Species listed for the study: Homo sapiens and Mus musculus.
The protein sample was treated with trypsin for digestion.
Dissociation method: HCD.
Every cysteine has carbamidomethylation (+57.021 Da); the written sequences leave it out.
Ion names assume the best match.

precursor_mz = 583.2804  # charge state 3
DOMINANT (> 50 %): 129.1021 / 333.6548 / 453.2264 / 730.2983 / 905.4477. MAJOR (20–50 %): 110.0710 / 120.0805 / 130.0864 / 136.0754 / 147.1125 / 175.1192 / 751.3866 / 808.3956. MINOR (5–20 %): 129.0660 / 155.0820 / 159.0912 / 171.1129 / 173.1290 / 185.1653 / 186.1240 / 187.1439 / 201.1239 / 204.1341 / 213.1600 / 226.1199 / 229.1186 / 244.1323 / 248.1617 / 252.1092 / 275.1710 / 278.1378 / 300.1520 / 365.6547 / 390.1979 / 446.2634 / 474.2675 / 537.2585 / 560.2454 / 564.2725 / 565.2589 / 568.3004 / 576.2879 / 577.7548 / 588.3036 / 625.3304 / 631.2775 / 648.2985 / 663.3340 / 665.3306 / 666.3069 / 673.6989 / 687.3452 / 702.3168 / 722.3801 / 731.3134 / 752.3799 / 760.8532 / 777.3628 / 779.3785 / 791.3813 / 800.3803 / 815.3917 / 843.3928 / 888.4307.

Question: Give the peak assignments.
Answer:
| m/z | ion |
|---|---|
| 110.0710 | H immonium |
| 129.0660 | int(AG) |
| 129.1021 | y(1)-H2O |
| 130.0864 | y(1)-NH3 |
| 136.0754 | Y immonium |
| 147.1125 | y(1) |
| 155.0820 | int(PG) |
| 173.1290 | int(SL-CO) |
| 186.1240 | y(2)-H2O |
| 201.1239 | int(SL) |
| 204.1341 | y(2) |
| 252.1092 | b(3) |
| 275.1710 | y(3) |
| 365.6547 | b(7)++ |
| 453.2264 | y(9)++ |
| 474.2675 | y(5) |
| 560.2454 | int(PGYNQ) |
| 564.2725 | y(16)+++ |
| 565.2589 | b(6)-H2O |
| 588.3036 | y(6) |
| 666.3069 | b(7)-CH4SO |
| 730.2983 | b(7) |
| 808.3956 | y(8) |
| 815.3917 | a(8) |
| 843.3928 | b(8) |
| 888.4307 | y(9)-NH3 |
| 905.4477 | y(9) |

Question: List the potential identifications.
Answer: GGHMSLM[Oxidation]LPGYNQAAGK [90%] or GGHM[Oxidation]SLMLPGYNQAAGK [10%]
Positional isomers that this scan does not fully resolve.